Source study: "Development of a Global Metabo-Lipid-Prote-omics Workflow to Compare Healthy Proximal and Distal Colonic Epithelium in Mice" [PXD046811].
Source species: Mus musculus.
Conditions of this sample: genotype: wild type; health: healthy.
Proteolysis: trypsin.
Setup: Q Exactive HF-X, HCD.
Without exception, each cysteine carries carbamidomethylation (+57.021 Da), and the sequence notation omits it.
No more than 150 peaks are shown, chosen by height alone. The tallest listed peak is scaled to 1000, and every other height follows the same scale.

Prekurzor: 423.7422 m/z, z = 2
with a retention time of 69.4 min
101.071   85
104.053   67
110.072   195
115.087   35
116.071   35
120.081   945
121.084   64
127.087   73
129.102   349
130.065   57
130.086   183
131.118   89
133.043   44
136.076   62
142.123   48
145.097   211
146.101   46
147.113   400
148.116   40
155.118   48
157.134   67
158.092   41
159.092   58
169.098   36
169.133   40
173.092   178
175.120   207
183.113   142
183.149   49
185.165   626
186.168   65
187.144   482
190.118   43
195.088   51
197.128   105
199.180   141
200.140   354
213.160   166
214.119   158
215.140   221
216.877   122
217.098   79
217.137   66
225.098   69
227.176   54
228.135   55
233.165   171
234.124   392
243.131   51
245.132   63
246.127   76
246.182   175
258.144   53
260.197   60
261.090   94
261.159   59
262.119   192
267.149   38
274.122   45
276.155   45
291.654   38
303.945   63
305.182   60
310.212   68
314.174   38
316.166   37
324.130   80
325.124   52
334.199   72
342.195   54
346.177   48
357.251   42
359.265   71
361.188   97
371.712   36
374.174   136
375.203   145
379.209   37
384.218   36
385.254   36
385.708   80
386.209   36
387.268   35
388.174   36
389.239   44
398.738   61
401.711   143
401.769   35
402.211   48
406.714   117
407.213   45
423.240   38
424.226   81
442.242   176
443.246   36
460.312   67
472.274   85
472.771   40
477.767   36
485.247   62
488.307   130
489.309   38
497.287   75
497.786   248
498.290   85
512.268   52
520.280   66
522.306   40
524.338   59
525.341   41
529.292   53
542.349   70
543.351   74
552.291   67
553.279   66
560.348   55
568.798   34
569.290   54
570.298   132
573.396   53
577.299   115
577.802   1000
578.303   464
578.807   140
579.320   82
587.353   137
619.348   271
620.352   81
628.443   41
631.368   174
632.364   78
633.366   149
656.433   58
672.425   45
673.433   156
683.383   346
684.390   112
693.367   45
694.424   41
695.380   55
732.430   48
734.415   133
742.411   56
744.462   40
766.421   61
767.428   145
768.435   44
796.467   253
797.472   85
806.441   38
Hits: {"NLMEIVK": "90%"}
Mods: none; Calculated mass: 845.4681 Da; Precursor error: +2.1 ppm; Bond coverage: 6 of 6; From protein: AP-3 complex subunit delta-1 (Ap3d1, O54774); Position in protein: 372-378; Taxon: Mus musculus; Neutral mass: 845.470 Da; Order not fixed by the main ion series: none
Fragment ions:
104.05	imm. M
129.10	y1-H2O
130.09	y1-NH3
147.11	y1
148.12	y1 iso1
200.14	a2
228.14	b2
246.18	y2
359.27	y3
488.31	y4
489.31	y4 iso1
619.35	y5
620.35	y5 iso1
732.43	y6
Probable co-eluting peptide: IVNFLLQHSAK [z=3] - b2 213.16, y3 305.18, y4 442.24, y5 570.30, b5 587.35, y6 683.38, y7 796.47